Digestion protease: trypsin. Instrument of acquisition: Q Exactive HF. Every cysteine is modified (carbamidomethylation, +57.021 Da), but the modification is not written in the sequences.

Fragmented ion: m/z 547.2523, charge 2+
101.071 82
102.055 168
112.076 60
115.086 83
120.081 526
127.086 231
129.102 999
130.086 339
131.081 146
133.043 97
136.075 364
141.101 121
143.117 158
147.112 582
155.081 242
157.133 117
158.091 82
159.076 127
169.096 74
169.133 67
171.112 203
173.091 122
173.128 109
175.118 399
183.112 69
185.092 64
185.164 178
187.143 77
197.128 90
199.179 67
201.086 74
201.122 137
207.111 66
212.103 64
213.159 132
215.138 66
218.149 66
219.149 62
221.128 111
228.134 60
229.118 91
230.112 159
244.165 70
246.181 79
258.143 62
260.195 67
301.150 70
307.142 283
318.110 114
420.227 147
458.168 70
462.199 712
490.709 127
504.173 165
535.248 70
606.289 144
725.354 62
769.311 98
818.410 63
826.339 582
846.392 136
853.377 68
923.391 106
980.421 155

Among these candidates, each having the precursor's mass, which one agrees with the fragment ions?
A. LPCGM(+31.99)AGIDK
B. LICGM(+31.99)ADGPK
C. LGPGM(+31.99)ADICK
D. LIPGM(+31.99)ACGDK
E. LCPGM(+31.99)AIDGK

The peptide is LGPGM(+31.99)ADICK (C). Counting the matched b and y ions gives 3 for A, 4 for B, 12 for C, 3 for D and 3 for E.

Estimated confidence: 90%
Labelled peaks:
mz,ion
129.102,y1-18
462.199,y8(2+)
147.112,y1
826.339,y7
130.086,y1-17
307.142,y2
171.112,b2
504.173,int(PGM(+31.99)AD)
143.117,a2
980.421,y9
420.227,y3
606.289,y5
490.709,y9(2+)
318.110,int(PGM(+31.99))
923.391,y8
769.311,y6
133.043,immonium C(cam)
535.248,y4
212.103,int(GPG)